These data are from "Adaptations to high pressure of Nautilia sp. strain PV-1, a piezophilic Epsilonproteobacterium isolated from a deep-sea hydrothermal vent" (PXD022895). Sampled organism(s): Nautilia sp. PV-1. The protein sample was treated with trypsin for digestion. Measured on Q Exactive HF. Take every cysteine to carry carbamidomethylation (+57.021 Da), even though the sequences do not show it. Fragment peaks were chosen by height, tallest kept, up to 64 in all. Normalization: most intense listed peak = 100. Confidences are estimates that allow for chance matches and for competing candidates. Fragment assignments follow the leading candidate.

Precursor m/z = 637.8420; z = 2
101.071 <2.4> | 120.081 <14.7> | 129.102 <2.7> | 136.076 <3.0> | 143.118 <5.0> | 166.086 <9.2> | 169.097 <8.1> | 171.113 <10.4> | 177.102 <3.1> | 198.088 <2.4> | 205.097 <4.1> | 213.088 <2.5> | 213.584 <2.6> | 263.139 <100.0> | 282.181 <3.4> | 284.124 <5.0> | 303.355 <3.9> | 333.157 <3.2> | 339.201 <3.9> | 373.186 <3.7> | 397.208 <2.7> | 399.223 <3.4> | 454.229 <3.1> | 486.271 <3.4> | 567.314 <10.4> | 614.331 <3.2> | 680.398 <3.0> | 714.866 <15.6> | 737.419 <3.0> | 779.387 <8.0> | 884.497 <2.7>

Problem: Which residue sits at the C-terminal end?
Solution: F = phenylalanine.

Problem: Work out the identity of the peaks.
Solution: 166.09 is y1; 263.14 is y2; 171.11 is b2; 399.22 is b4; 567.31 is b6; 680.40 is b7; 737.42 is b8; 373.19 is y3-H2O; 143.12 is a2; 169.10 is internal PA; 177.10 is internal GF-CO; 205.10 is internal GF; 213.09 is internal DP; 282.18 is internal PAI; 284.12 is internal DPA; 333.16 is internal GFQ; 339.20 is internal PAIG; 397.21 is internal AIDP; 486.27 is internal PAIGF; 614.33 is internal PAIGFQ; 101.07 is imm. Q; 120.08 is imm. F

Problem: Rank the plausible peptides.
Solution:
1. VAIDPAIGFQPF [confident]

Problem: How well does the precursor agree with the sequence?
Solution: The calculated m/z equals 637.8426; accordingly, the error equals -1.0 ppm.

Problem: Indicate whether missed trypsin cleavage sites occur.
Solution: No, none.

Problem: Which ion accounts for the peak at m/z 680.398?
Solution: Ion b7 is the peak at m/z 680.398: the first 7 residues (VAIDPAI), charge 1+.